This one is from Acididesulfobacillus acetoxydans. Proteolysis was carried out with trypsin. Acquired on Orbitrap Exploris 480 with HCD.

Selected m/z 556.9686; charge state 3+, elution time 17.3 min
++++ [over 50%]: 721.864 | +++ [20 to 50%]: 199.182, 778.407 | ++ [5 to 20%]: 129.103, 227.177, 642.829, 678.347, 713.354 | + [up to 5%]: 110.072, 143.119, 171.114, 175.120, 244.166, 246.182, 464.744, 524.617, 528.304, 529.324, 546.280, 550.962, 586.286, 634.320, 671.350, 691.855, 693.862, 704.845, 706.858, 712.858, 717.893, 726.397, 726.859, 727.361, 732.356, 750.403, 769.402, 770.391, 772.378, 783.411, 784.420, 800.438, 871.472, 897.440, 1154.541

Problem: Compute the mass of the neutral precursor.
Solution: 1667.884 Da, which is the difference m/z − 1.00728 multiplied by 3.

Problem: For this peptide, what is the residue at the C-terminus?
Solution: It is arginine (R).

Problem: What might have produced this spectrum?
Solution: ILSALNERPEFHSR (prob. 99%)

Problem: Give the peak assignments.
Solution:
| m/z | ion |
|---|---|
| 175.120 | y1 +R |
| 546.280 | y4 +FHS |
| 772.378 | y6 +PE |
| 464.744 | y7++ +R |
| 586.286 | y9++ +NE |
| 642.829 | y10++ +L |
| 678.347 | y11++ +A |
| 721.864 | y12++ +S |
| 778.407 | y13++ +L |
| 227.177 | b2 +IL |
| 1154.541 | y9-NH3 |
| 634.320 | y10-NH3++ |
| 712.858 | y12-H2O++ |
| 713.354 | y12-NH3++ |
| 769.402 | y13-H2O++ |
| 199.182 | a2 |
| 550.962 | parent-H2O+++ |
| 110.072 | imm H |